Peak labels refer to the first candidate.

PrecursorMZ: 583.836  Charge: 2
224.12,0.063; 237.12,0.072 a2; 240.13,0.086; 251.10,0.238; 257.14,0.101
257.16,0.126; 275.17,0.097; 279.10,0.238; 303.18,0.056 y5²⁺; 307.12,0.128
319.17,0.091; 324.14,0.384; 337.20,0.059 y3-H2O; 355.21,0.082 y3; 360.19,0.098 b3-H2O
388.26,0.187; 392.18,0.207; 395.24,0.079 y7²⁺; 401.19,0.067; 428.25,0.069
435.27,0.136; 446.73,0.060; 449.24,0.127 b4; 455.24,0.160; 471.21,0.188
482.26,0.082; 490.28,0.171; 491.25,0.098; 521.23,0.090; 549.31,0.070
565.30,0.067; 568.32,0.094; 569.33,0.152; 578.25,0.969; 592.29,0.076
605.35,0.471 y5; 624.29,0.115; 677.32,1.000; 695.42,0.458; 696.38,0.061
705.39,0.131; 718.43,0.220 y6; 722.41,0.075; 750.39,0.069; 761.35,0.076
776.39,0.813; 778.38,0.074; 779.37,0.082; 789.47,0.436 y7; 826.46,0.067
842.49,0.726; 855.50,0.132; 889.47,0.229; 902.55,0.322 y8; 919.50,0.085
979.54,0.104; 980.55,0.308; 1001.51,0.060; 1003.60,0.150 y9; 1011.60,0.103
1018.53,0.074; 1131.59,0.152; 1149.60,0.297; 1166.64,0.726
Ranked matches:
  YTIAIHIAHK | secure
Modified residues: none | Formula: C55H87N15O13 | Cleavages seen: 6 of 9 | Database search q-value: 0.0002 | Source protein: Protein EOLA1 (Eola1, Q9D1F3) | Observed mass: 1165.657 Da | Order not fixed by the main ion series: H6-I7, A8-K10

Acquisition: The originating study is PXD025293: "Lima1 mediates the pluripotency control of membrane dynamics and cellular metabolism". The sample was obtained from Mus musculus. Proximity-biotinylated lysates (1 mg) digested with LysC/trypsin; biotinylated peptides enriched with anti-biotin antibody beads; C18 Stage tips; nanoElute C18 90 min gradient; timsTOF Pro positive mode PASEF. The sample: treatment: proximity-dependent biotinylation of Lima1 interactors; extract: anti-biotin antibody enrichment of biotinylated peptides. Protein cleavage by trypsin. Spectra were acquired on timsTOF Pro. Where isotope peaks gave a fragment's charge, it was converted to its singly charged m/z.